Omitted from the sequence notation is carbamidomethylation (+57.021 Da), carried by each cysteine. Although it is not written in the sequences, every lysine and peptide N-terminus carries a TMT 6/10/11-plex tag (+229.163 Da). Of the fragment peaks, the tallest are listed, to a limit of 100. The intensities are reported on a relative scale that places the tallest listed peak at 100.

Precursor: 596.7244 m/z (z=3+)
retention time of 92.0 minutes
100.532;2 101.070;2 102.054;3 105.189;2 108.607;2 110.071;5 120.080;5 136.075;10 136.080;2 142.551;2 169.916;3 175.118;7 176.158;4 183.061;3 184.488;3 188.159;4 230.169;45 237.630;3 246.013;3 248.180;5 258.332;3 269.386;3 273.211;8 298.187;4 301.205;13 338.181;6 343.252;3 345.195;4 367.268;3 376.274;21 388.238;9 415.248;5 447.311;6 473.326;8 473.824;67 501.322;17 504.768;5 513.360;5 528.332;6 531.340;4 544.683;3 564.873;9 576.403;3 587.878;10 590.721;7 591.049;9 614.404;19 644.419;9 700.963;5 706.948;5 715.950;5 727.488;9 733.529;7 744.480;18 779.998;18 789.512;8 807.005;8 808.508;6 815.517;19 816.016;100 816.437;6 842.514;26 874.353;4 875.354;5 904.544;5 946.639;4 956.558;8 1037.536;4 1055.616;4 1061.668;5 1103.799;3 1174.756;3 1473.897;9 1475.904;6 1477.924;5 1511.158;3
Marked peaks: 376.274 y1; 733.529 y2; 367.268 y2 2+; 946.639 y4; 473.824 y4 2+; 1061.668 y5; 531.340 y5 2+; 1174.756 y6; 587.878 y6 2+; 644.419 y7 2+; 700.963 y8 2+; 744.480 y9 2+; 301.205 b1; 388.238 b2; 501.322 b3; 614.404 b4; 727.488 b5; 842.514 b6; 956.558 b7; 1055.616 b8; 706.948 b9 2+; 273.211 a1; 473.326 a3; 590.721 precursor-H2O 3+; 591.049 precursor-NH3 3+; 230.169 cleaved tag
Likeliest peptide: ASLLIDNVKK
P(correct): 99%
Other contenders: none found
Modifications: only the fixed ones; Calculated monoisotopic mass: 1787.1489 Da; Precursor error: +1.4 ppm; Bonds covered: 9 of 9; Species: Felis catus

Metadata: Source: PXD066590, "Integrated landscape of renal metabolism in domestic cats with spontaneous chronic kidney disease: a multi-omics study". The sample under study is from Felis catus. Conditions of this sample: material: kidney cortex. The sample was digested using trypsin. What were the spectra measured on? Orbitrap Fusion Lumos.